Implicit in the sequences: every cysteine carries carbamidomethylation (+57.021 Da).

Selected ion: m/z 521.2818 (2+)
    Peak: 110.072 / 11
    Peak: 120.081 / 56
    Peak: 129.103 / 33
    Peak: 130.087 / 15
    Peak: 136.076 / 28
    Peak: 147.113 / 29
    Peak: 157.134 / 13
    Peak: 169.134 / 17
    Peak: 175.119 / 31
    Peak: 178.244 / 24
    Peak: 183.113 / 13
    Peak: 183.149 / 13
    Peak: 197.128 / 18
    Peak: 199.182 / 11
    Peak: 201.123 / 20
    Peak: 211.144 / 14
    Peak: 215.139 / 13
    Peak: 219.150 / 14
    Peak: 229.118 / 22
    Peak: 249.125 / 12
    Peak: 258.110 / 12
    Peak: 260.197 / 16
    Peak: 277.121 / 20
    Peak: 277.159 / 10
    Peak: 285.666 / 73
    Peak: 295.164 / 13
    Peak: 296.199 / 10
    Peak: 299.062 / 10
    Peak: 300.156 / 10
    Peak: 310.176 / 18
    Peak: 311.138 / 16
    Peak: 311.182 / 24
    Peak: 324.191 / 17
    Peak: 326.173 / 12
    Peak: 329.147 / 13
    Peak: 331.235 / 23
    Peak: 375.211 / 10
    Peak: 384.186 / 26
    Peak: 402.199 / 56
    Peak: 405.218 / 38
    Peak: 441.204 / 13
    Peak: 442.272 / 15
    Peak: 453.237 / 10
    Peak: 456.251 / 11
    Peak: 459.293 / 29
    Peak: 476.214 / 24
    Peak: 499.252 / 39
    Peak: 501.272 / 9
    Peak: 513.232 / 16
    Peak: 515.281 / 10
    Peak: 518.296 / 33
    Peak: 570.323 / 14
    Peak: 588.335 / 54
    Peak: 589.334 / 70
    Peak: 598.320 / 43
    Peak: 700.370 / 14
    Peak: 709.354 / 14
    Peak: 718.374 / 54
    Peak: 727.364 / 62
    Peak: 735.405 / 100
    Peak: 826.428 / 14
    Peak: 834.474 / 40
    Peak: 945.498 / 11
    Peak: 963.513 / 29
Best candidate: [-17.0265]-QLVEAITER
Est. probability: 99%
Runners-up: none in contention
Formula: C45H76N12O16 | Monoisotopic mass: 1040.5502 Da | Explained intensity: 18% | Cleavages seen: 4 of 8 | Neutral mass: 1040.549 Da | Residues the ladder does not order: Q1-V3, I6-E8
Peak assignments: 175.119 = y1 | 518.296 = y4 | 589.334 = y5 | 295.164 = y5 2+ | 718.374 = y6 | 324.191 = b3 | 453.237 = b4 | 501.272 = y4-NH3 | 700.370 = y6-H2O | 197.128 = a2 | 296.199 = a3
Probably co-isolated: TGKDPVEVFEQALK (3+, m/z 520.95): 147.113 = y1 | 260.197 = y2 | 331.235 = y3 | 402.199 = b4 | 459.293 = y4 | 499.252 = b5 | 588.335 = y5 | 598.320 = b6 | 727.364 = b7 | 735.405 = y6 | 826.428 = b8 | 834.474 = y7 | 963.513 = y8

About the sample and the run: Species: Moorella thermoacetica ATCC 39073. Sample details: strain: ATCC 39073. Protease used: trypsin. Setup: Orbitrap Fusion Lumos, HCD.